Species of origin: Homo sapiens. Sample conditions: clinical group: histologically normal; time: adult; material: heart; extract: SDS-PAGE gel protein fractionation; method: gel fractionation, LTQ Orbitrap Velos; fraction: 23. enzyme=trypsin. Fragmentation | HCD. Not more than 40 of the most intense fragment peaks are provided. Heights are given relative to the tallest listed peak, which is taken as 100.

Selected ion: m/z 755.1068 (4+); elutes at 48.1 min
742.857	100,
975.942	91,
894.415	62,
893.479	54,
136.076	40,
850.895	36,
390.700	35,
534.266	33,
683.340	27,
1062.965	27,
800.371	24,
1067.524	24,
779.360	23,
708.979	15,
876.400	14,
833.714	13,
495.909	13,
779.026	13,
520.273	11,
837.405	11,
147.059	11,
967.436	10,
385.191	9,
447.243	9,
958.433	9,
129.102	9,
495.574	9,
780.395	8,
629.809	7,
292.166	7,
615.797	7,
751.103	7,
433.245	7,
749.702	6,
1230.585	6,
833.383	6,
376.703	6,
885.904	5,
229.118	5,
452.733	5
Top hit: [Carbamyl]-YKVEYPIMYSTDPENGHIFNC[Carbamidomethyl]IQR
How sure: 90%
Modified residues: carbamylation on the N-terminus and carbamidomethylation on C21; Elemental formula: C134H197N35O41S2; Monoisotopic mass: 3016.3848 Da; Precursor error: +4.4 ppm; Intensity explained: 59%; Observed mass: 3016.398 Da
Peak identities:
837.405 → y6
629.809 → y10 2+
742.857 → y12 2+
495.574 → y12 3+
800.371 → y13 2+
850.895 → y14 2+
894.415 → y15 2+
975.942 → y16 2+
1067.524 → b8
534.266 → b8 2+
1230.585 → b9
615.797 → b9 2+
885.904 → y15-NH3 2+
967.436 → y16-NH3 2+
229.118 → int. VE
136.076 → imm Y
495.909 → y12 3+ 13C